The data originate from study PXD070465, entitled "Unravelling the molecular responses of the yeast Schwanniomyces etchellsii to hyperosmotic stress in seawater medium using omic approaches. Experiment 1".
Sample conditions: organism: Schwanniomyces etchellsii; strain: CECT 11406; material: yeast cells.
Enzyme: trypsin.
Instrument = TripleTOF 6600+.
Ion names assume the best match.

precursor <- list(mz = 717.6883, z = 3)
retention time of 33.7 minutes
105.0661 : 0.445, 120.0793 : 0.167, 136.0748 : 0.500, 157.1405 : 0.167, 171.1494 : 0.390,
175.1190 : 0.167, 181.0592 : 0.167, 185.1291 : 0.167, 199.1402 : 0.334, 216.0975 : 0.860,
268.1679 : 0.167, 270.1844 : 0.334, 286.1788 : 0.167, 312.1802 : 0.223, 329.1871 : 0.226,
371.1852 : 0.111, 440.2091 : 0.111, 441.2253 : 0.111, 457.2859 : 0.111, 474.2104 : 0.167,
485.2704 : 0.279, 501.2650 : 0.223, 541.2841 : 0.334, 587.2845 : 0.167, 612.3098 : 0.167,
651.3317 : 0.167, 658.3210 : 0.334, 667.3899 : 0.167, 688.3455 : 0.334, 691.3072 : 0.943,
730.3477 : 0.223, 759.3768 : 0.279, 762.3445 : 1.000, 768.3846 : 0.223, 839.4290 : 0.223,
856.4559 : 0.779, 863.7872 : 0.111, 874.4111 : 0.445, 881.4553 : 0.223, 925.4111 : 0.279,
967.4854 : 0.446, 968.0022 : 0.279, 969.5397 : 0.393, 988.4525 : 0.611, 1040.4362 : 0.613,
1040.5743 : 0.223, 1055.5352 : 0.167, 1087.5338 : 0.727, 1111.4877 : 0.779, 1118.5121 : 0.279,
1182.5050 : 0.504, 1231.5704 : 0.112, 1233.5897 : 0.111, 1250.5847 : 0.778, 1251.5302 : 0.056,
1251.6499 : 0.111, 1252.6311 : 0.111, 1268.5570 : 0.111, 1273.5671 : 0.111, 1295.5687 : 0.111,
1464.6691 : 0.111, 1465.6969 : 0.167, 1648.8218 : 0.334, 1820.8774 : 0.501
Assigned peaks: 441.2253 -> y3 +M[Oxidation]FK, 691.3072 -> y5 +SY, 762.3445 -> y6 +A, 925.4111 -> y7 +Y, 1040.4362 -> y8 +D, 1111.4877 -> y9 +A, 1182.5050 -> y10 +A, 199.1402 -> b2 +VV, 270.1844 -> b3 +A, 856.4559 -> b8, 969.5397 -> b9 +I, 1040.5743 -> b10 +A, 1118.5121 -> y10-CH4SO, 839.4290 -> b8-NH3, 171.1494 -> a2, 120.0793 -> imm F, 136.0748 -> imm Y
Top candidate: VVAINDPFIAADYASYM[Oxidation]FK
Match confidence: high, 99%
Formula: C101H147N21O29S
Precursor mass error: +1.7 ppm
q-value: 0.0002
Order taken from the database: I4-F8, S15-Y16, M17-K19